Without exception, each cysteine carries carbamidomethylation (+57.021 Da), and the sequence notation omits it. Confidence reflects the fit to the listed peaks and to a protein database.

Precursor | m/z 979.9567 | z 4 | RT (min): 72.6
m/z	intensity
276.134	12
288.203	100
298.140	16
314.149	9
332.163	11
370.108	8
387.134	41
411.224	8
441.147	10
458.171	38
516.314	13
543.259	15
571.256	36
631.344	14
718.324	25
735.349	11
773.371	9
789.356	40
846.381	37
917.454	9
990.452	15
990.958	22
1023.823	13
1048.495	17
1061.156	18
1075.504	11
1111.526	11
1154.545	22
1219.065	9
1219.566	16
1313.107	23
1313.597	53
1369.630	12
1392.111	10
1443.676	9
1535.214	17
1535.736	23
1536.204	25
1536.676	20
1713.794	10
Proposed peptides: {"CPEALFQPSFLGMESAGIHETSYNSIMKCDIDIR": "60%"}
Precursor neutral mass: 3915.798 Da
Matched peaks: 276.134 -> int(FQ) | 288.203 -> y2 | 298.140 -> int(PEA) | 314.149 -> int(PSF-H2O) | 332.163 -> int(PSF) | 387.134 -> b3 | 411.224 -> int(PEAL) | 458.171 -> b4 | 516.314 -> y4 | 543.259 -> a5 | 571.256 -> b5 | 631.344 -> y5 | 718.324 -> b6 | 846.381 -> b7

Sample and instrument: Apparently 1 µg total protein injected on a Q Exactive with a 12 cm column at room temperature; acetic acid may have been used in extraction. The digesting enzyme was trypsin. Tandem mass spectra were obtained by HCD.